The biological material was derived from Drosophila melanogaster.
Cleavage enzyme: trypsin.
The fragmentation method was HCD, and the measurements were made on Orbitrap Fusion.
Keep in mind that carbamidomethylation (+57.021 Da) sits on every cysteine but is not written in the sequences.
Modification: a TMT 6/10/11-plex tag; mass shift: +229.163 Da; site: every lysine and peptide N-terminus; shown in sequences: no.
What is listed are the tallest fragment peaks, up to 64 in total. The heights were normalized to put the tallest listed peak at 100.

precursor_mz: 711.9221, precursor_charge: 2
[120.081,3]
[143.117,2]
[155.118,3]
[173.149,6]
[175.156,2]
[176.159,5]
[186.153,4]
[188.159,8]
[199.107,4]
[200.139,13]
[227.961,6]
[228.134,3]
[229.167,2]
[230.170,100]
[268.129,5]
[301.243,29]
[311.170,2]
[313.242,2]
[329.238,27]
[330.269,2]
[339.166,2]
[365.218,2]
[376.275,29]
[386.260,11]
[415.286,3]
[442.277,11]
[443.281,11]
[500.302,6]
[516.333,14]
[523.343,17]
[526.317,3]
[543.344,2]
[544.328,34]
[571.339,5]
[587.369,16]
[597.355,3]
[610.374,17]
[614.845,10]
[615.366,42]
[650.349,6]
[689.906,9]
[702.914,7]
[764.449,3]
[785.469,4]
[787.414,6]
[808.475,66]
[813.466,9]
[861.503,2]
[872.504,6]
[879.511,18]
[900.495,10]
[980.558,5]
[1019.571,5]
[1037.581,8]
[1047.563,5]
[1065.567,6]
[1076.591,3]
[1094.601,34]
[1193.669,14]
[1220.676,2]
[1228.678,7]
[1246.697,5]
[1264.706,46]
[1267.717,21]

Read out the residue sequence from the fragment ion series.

In neutral form, the 2+ precursor at m/z 711.9221 has a mass of 1421.830 Da.

y fragments, read from the C-terminus, starting with one water and one proton (19.018):
y1 376.275: +357.257 = K(+229.16)
y2 523.343: +147.068 = F
y3 610.374: +87.031 = S
y5 808.475: +198.101 = a gap that could be P + T
y6 879.511: +71.036 = A
y7 980.558: +101.047 = T
y8 1037.581: +57.023 = G
y9 1094.601: +57.020 = G
Remaining mass between the last y ion and MH+: 328.24 = V with the terminal +229.16

b ions in order from the N-terminus, measured from a proton (1.007):
b1 329.238: +328.231 = V with the terminal +229.16
b2 386.260: +57.022 = G
b3 443.281: +57.021 = G
b4 544.328: +101.047 = T
b5 615.366: +71.038 = A
b7 813.466: +198.100 = a gap that could be P + T
b8 900.495: +87.029 = S
b9 1047.563: +147.068 = F
Difference between MH+ less water and the last b ion: 357.26 = K(+229.16)

Result: VGGTA[gap 198.100]SFK, incomplete where a mass is shown.

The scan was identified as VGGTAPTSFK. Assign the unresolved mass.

PT accounts for the 198.100 gap (calc. 198.100).
The whole peptide comes to 1421.828 Da, against 1421.830 measured.

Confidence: 0.99
Interpreted peaks:
cleaved tag	230.170
y5	808.475
b5	615.366
y9	1094.601
b4	544.328
y1	376.275
a1	301.243
b1	329.238
y6	879.511
y2	523.343
y3	610.374
a5	587.369
a4	516.333
b3	443.281
b2	386.260
b8	900.495
b7	813.466
y8	1037.581
precursor-H2O(2+)	702.914
a8	872.504
b9	1047.563
y8-H2O	1019.571
y7	980.558
a7	785.469
int(PT)	199.107
b5-H2O	597.355
b4-H2O	526.317
y9-H2O	1076.591
a3	415.286
F immonium	120.081
y6-H2O	861.503